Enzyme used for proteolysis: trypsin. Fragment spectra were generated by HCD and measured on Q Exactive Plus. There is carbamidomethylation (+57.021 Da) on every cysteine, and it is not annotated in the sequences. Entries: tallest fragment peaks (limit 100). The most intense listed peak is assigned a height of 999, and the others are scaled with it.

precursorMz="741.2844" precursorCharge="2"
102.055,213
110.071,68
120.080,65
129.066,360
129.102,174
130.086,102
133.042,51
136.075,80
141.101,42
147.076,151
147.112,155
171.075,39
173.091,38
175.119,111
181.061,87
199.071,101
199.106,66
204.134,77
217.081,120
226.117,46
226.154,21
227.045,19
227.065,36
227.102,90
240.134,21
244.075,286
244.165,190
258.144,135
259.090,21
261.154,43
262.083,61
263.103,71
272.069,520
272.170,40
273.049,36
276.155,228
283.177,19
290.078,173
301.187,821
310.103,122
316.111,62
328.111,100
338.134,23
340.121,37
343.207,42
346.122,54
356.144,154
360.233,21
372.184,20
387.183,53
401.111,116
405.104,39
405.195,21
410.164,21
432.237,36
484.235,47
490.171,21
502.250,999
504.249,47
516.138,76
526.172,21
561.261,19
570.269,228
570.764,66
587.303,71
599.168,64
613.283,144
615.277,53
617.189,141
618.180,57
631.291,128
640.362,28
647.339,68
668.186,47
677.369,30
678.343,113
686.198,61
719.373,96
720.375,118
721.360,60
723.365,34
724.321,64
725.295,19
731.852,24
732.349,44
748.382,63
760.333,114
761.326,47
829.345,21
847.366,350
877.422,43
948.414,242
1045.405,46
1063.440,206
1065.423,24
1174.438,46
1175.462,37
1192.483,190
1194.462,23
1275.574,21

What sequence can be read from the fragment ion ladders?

A neutral mass of 1480.554 Da follows from the precursor at m/z 741.2844 with charge 2+.

y ions read from the C-terminal end; the starting point is water plus a proton (19.018):
y1 147.112: +128.094 = K
y2 276.155: +129.043 = E
y3 405.195: +129.040 = E
y4 502.250: +97.055 = P
y5 631.291: +129.041 = E
y6 760.333: +129.042 = E
y7 847.366: +87.033 = S
y8 948.414: +101.048 = T
y9 1063.440: +115.026 = D
y10 1192.483: +129.043 = E
Taking the last y ion from MH+ leaves 289.08 = a gap (could be C(+57.02) + E, in either order)

Reading, N- to C-terminus: <289.08>EDTSEEPEEK (unresolved stretches are given as masses).

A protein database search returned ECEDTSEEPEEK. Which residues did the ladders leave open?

289.08: EC(+57.02), 289.073 by calculation
Its calculated mass is 1480.551 Da, and the precursor gives 1480.554.

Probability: 99%
Peak identities: 102.06 = a1, 129.10 = y1-H2O, 130.09 = y1-NH3, 133.04 = C(cam) immonium, 147.11 = y1, 199.07 = int(DT-H2O), 199.11 = int(EP-CO), 217.08 = int(DT), 227.10 = int(EP), 258.14 = y2-H2O, 259.09 = int(EE), 262.08 = a2, 272.07 = b2-H2O, 276.16 = y2, 290.08 = b2, 328.11 = int(EDT-H2O), 338.13 = int(EEP-H2O), 346.12 = int(EDT), 356.14 = int(EEP), 387.18 = y3-H2O, 401.11 = b3-H2O, 405.10 = int(CED), 405.20 = y3, 484.24 = y4-H2O, 502.25 = y4, 516.14 = b4-H2O, 613.28 = y5-H2O, 617.19 = b5-H2O, 631.29 = y5, 760.33 = y6, 847.37 = y7, 948.41 = y8, 1063.44 = y9, 1175.46 = y10-NH3, 1192.48 = y10